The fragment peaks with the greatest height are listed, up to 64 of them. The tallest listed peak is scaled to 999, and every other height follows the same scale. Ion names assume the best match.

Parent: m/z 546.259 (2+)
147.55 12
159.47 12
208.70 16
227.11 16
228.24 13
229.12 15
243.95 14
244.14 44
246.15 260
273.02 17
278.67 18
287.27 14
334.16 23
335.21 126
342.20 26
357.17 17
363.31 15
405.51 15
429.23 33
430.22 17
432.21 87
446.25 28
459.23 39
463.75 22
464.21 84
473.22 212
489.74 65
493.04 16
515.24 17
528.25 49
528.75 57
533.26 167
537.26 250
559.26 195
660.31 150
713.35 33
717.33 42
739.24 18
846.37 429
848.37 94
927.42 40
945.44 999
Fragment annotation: 246.15 y2, 432.21 y4, 533.26 y5, 848.37 y7, 244.14 b2, 430.22 b3, 559.26 b4, 660.31 b5, 717.33 b6, 846.37 b7, 945.44 b8, 473.22 b8 2+, 229.12 y2-NH3, 357.17 y3-H2O, 227.11 b2-NH3, 927.42 b8-H2O, 464.21 b8-H2O 2+, 537.26 prec-H2O 2+
Peptide call: SRWETGEVQ [firm]
Modified residues: none; Elemental formula: C46H70N14O17; Explained intensity: 82%; Bonds covered: 7 of 8; Protein match: Lymphocyte-specific protein 1 (LSP1, P33241); Protein positions: 265-273; Species: Homo sapiens; Measured neutral mass: 1090.503 Da

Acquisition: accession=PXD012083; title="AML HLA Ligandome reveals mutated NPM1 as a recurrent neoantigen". The sample originates from Homo sapiens. The peptides under study were measured in the absence of a protease digestion step. Precursors were fragmented using CID.